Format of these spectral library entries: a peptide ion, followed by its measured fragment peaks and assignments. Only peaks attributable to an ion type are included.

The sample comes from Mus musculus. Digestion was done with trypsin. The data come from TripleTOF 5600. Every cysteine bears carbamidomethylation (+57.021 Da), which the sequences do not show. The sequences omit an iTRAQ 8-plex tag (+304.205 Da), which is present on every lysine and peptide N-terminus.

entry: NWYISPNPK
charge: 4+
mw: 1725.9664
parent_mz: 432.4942
m/z;rel. int.;ion
768.392;23;b3
751.358;10;b3-NH3
740.395;8;a3
662.414;6;y3
605.331;52;b2
577.333;31;a2
548.370;27;y2
530.358;6;y2-H2O
451.312;72;y1
419.251;100;b1
391.256;8;a1
305.210;22;whole tag
159.092;61;immonium W
136.076;69;immonium Y
//
ID confidence: high

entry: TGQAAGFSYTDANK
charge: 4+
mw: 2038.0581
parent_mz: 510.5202
m/z;rel. int.;ion
1006.529;12;b8-H2O
937.508;13;b7
909.507;12;a7
852.471;20;y5
790.438;37;b6
751.429;18;y4
733.411;24;b5
662.373;58;b4
591.335;99;b3
565.357;39;y2
563.339;18;a3
463.280;54;b2
451.316;91;y1
445.272;12;b2-H2O
406.264;35;b1
305.209;43;whole tag
136.074;100;immonium Y
//
ID confidence: high

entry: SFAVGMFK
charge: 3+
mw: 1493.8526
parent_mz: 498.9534
m/z;rel. int.;ion
897.474;4;b6
786.435;11;y4
766.432;51;b5
729.427;6;y3
709.411;18;b4
610.345;100;b3
598.375;42;y2
592.328;7;b3-H2O
582.348;18;a3
539.306;71;b2
521.299;29;b2-H2O
511.312;29;a2
451.313;76;y1
392.240;44;b1
305.210;16;whole tag
157.096;4;internal-VG
129.102;7;internal-VG-CO
104.053;10;immonium M
//
ID confidence: high

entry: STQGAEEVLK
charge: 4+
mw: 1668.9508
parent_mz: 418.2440
m/z;rel. int.;ion
1007.501;9;b7
878.446;10;b6
749.415;24;b5
678.375;57;b4
661.355;9;b4-NH3
621.349;9;b3
564.404;28;y2
493.286;14;b2
475.277;16;b2-H2O
451.318;100;y1
392.244;29;b1
305.212;22;whole tag
258.109;8;internal-GAE
//
ID confidence: high

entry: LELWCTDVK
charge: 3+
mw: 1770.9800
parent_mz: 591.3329
m/z;rel. int.;ion
926.498;15;y5
846.508;16;b4
818.511;12;a4
749.451;10;y4-NH3
665.420;12;y3
660.427;62;b3
648.384;13;y3-NH3
550.386;18;y2
547.338;100;b2
451.312;100;y1
418.300;55;b1
159.094;78;immonium W
//
ID confidence: high